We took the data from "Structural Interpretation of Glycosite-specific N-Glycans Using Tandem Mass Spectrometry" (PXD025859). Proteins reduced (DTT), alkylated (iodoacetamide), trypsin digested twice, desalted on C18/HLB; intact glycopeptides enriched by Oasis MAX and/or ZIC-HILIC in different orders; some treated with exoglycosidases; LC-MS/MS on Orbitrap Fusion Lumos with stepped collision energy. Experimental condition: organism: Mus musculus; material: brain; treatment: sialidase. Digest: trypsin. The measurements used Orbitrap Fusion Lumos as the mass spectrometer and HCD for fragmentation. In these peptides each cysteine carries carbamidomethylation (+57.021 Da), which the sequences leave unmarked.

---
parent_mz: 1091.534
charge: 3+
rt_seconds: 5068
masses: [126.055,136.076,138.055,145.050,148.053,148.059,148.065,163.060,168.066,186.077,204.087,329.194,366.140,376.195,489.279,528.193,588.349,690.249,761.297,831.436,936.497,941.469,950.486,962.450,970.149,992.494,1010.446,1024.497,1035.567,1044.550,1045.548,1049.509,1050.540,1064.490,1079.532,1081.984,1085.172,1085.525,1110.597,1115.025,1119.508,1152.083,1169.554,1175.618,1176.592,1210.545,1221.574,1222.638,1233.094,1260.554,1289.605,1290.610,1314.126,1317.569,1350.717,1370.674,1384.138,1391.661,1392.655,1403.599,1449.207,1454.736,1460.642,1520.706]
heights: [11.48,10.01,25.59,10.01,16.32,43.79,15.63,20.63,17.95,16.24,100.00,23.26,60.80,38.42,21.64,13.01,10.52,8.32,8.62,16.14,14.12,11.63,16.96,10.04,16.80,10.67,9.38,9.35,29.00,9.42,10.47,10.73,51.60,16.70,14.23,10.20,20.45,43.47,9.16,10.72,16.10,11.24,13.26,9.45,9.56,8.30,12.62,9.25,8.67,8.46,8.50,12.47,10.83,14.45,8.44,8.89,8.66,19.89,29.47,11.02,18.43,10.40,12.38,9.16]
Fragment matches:
376.20  y3 +SNR
489.28  y4 +I
588.35  y5 +V
831.44  y7 +NE
1044.55  y9 +NV
1290.61  y11 +N[+0.9840]M
1391.66  y12 +T
1520.71  y13 +Q[+0.9840]
962.45  y18^2+
1119.51  y20^2+ +WQ
936.50  b8
1035.57  b9 +V
941.47  b17^2+
1049.51  b19^2+ +TN[+0.9840]
1115.03  b20^2+ +M
1221.57  b22^2+ +NV
1392.66  b25^2+ +NEV
1449.21  b26^2+ +I
1384.14  b25-NH3^2+
1085.53  precursor-H2O^3+
1045.55  y9 isotope
Match: LNDHFPLVVWQTGSGTQ[+0.9840]TN[+0.9840]MNVNEVISNR (75%); else LNDHFPLVVWQTGSGTQ[+0.9840]TNMN[+0.9840]VNEVISNR (5%); else none of these (20%)